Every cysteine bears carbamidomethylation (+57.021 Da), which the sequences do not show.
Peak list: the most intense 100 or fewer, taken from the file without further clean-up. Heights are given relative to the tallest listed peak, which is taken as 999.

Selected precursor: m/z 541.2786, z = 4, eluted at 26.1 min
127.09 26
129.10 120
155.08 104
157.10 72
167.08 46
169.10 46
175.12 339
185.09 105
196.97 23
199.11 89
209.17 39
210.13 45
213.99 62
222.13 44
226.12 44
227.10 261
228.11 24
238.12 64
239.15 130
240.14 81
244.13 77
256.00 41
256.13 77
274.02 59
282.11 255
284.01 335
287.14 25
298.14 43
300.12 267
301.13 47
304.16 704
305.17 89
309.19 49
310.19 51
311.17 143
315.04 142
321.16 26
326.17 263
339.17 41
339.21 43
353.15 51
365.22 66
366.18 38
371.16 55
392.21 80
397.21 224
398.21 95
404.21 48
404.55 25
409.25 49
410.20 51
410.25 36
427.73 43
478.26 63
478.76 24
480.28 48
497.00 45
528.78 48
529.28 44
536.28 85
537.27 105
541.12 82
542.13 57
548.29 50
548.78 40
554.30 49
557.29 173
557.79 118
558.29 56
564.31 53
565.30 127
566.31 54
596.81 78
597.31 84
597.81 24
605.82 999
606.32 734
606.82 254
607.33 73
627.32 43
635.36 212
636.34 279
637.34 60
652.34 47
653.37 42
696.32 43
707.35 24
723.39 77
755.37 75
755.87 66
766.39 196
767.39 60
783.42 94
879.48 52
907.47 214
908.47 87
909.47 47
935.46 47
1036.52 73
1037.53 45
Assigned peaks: 175.12 y1 +R, 304.16 y2 +E, 783.42 y6, 392.21 y6^2, 427.73 y7^2 +A, 478.26 y8^2 +T, 528.78 y9^2 +T, 557.29 y10^2 +G, 605.82 y11^2 +P, 404.21 y11^3, 755.37 y14^2 +PSD, 653.37 b6, 287.14 y2-17, 766.39 y6-17, 548.29 y10-18^2, 596.81 y11-18^2, 597.31 y11-17^2, 239.15 b2-18, 240.14 b2-17, 169.10 b3-17^2, 564.31 b5-18, 565.30 b5-17, 635.36 b6-18, 636.34 b6-17, 935.46 b9-17, 127.09 int(PG-28), 155.08 int(PG), 157.10 int(PS-28), 167.08 int(PS-18), 185.09 int(PS), 199.11 int(PE-28), 227.10 int(PE), 238.12 int(APS-18), 256.13 int(APS), 282.11 int(PSD-18), 300.12 int(PSD), 326.17 int(PEV), 371.16 int(APSD), 397.21 int(PEVA), 228.11 int(PE) M+1, 301.13 int(PSD) M+1, 305.17 y2 M+1, 398.21 int(PEVA) M+1, 404.55 y11^3 M+1, 478.76 y8^2 M+1, 529.28 y9^2 M+1, 548.78 y10-18^2 M+1, 557.79 y10^2 M+1, 558.29 y10^2 M+2, 566.31 b5-17 M+1, 597.81 y11-17^2 M+1, 606.32 y11^2 M+1, 606.82 y11^2 M+2, 637.34 b6-17 M+1, 755.87 y14^2 M+1, 767.39 y6-17 M+1
Best candidate: QKPEVAPSDPGTTAPPREER
How sure: near certain, 99%
Runners-up: -
PTMs: none | Precursor mass error: +4.1 ppm | Share of listed intensity explained: 72% | Protein match: Rabphilin-3A (RPH3A, Q9Y2J0) | Position in protein: 313-332 | Precursor neutral mass: 2161.085 Da | Order taken from the database: Q1-A6, P7-D9, P15-E18

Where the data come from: The specimen is from Homo sapiens. Spectra were acquired by HCD fragmentation.